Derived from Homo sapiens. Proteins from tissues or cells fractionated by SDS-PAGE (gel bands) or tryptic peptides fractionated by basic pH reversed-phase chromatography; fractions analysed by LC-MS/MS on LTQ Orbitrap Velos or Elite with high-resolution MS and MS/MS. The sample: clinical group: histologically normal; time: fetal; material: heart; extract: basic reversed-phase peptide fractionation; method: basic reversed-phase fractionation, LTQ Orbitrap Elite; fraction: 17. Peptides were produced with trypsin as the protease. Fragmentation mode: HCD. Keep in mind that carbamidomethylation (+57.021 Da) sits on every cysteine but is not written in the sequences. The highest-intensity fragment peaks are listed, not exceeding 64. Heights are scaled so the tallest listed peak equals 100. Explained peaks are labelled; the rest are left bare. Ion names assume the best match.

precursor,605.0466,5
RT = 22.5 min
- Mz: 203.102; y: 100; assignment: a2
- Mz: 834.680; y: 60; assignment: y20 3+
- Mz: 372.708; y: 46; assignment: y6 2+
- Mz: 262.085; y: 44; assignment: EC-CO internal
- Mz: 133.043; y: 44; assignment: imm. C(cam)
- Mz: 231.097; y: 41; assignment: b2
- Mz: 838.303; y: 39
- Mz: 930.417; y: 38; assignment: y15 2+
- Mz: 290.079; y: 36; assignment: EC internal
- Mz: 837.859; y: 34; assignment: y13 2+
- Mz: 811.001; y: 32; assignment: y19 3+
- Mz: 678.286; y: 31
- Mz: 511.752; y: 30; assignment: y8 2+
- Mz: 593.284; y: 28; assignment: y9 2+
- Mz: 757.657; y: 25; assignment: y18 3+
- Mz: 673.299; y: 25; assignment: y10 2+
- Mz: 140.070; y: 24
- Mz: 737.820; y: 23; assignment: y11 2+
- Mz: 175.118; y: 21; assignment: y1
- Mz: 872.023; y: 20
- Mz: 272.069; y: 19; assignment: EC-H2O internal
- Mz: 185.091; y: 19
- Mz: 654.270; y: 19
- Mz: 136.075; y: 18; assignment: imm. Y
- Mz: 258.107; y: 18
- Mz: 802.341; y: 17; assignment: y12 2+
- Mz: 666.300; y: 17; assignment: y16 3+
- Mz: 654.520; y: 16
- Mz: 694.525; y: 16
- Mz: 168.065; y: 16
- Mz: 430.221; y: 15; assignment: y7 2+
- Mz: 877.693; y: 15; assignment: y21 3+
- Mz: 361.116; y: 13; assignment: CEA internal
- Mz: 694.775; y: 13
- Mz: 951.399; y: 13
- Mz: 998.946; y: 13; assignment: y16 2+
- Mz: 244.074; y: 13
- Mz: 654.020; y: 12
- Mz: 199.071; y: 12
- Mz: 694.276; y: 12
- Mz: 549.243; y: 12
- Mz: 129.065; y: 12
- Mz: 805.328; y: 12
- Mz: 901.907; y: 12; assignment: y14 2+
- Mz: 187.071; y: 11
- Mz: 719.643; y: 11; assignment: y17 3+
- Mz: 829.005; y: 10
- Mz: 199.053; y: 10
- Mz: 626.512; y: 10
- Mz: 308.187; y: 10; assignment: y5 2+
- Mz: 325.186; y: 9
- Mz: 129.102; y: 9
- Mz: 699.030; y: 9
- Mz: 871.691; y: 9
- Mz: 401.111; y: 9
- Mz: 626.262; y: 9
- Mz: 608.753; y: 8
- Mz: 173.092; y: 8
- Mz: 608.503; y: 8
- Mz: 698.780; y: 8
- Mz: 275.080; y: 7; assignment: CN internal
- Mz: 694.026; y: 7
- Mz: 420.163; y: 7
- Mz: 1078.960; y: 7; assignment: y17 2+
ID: TECEACNCHGKAEECYYDENVARR
Match probability: 99%
Chemical formula: C119H181N39O46S4
Theoretical neutral mass: 3020.1906 Da
Precursor mass error: +2.0 ppm
Backbone bonds with an ion: 19 of 23
From protein: Laminin subunit alpha-2 (LAMA2, P24043)
Position in protein: 339-362
Protein's organism: Homo sapiens
Observed mass: 3020.197 Da
Stretches of unproven order: T1-E2, N20-R23